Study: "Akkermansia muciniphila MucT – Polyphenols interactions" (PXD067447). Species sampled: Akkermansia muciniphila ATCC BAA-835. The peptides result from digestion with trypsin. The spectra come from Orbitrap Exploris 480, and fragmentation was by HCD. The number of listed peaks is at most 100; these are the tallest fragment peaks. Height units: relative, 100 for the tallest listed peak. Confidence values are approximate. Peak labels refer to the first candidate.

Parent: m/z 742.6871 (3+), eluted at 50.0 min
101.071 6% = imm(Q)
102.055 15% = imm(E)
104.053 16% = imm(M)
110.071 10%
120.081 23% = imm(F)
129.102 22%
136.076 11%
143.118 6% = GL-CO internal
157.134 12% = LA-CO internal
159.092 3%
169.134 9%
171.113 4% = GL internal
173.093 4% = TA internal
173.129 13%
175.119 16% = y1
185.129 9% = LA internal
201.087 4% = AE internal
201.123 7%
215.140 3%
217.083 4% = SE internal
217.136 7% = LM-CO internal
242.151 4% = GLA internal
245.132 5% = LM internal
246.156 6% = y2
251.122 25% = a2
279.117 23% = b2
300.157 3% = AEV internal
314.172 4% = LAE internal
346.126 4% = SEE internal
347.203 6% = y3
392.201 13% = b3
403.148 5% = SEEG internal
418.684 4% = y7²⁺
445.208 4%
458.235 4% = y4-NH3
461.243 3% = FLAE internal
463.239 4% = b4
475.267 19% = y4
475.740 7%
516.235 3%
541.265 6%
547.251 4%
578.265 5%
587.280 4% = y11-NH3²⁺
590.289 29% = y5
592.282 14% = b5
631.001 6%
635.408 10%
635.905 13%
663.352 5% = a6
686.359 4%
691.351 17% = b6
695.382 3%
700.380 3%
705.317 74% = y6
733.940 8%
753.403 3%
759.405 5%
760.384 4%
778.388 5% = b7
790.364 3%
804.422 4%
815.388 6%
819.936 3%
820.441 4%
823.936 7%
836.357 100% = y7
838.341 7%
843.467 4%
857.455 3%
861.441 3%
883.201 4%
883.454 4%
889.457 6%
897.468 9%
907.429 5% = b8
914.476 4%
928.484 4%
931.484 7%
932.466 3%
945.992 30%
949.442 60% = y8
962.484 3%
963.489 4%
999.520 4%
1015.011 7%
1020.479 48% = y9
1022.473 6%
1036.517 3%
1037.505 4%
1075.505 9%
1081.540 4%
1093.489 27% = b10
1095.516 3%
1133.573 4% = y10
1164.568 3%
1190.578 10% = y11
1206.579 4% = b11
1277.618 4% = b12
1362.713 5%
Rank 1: MFLAEVSEEGLALMDDQTAR (confident)
Mods: none
Chemical formula: C94H152N24O34S2
Mass error: +2.3 ppm
Bond coverage: 18 of 19
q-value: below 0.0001
Source protein: Uncharacterized protein (Amuc_1129, B2UR70)
Residues: 204-223
Species: Akkermansia muciniphila
Order not shown by the fragments: M1-F2